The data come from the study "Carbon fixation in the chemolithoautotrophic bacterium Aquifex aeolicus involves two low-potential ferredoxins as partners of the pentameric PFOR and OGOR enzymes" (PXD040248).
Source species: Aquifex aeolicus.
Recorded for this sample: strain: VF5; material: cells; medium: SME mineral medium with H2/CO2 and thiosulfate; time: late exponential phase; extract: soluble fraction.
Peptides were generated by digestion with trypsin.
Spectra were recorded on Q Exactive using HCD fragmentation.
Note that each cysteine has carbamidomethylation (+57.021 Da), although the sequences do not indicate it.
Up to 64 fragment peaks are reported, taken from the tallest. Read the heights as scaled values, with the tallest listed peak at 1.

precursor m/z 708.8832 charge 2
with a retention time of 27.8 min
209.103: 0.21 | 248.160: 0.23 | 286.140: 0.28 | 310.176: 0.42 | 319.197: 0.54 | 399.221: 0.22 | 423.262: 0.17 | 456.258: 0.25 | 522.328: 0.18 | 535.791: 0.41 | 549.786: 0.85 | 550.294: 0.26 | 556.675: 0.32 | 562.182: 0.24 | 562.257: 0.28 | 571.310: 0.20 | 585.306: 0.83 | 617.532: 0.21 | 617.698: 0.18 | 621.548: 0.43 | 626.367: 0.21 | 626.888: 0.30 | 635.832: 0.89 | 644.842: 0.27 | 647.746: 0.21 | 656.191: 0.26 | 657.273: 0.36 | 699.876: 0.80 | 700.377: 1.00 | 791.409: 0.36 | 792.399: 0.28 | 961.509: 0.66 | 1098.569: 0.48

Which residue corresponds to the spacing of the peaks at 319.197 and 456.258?
Difference 137.061, in line with histidine (H) (residue mass 137.059).

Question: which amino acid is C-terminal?
Lysine, written K.

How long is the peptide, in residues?
12 residues in total.

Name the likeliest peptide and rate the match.
KYRVEDAVHATK
How sure: 0.99

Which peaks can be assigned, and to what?
* 209.10 = int(HA)
* 248.16 = y2
* 286.14 = int(DAV)
* 319.20 = y3
* 456.26 = y4
* 549.79 = b9++
* 585.31 = b10++
* 626.37 = y6
* 635.83 = b11++
* 644.84 = y11++
* 699.88 = precursor-H2O++
* 700.38 = precursor-NH3++
* 791.41 = b6
* 961.51 = b8
* 1098.57 = b9

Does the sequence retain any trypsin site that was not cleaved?
The count is 2, after K1 and R3.

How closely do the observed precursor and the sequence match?
The calculated m/z equals 708.8833; accordingly, the error equals -0.2 ppm.

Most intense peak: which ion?
m/z 700.377 is identified as precursor-NH3++, representing the whole peptide after loss of ammonia.